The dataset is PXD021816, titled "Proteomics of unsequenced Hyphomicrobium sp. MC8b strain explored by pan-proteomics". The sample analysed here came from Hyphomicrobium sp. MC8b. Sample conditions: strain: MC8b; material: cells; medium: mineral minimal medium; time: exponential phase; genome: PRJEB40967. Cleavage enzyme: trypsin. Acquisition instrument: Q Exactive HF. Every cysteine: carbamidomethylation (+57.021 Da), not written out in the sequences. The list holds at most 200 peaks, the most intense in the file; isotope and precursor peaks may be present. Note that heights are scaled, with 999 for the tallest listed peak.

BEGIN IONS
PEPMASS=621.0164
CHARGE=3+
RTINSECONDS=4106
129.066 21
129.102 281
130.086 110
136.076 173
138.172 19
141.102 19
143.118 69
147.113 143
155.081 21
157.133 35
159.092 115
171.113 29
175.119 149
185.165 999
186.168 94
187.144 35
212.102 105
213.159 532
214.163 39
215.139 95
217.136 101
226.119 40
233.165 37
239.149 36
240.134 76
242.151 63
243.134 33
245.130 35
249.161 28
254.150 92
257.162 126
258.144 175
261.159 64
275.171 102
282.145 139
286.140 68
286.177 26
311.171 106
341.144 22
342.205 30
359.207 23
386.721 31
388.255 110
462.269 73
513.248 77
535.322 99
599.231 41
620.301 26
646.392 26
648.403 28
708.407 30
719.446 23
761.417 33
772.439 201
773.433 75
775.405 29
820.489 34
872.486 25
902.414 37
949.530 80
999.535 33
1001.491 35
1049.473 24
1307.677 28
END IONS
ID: VLVIEDDKETALFLQK, probability 99%
Molecular formula: C85H141N19O27
Calculated monoisotopic mass: 1860.0244 Da
Matched intensity: 59%
Bond coverage: 11 of 15
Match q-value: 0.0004
Protein match: Two component transcriptional regulator, winged helix family (SAMN04488557_4198, A0A1I7NWZ6)
Position in protein: 39-54
Neutral mass: 1860.027 Da
Stretches of unproven order: V1-L2, I4-E5, D6-K8
Labelled peaks:
185.165  a2
213.159  b2
129.102  y1-H2O
258.144  y2-NH3
147.113  y1
257.162  y2-H2O
130.086  y1-NH3
388.255  y3
275.171  y2
535.322  y4
215.139  int. IE-CO
186.168  a2 M+1
949.530  y8
261.159  int. LF
242.151  int. LQ
214.163  b2 M+1
233.165  int. LF-CO
820.489  y7
243.134  int. IE
775.405  y13²⁺
648.403  y5
1307.677  y11
286.177  int. TAL
872.486  y15-H2O²⁺
719.446  y6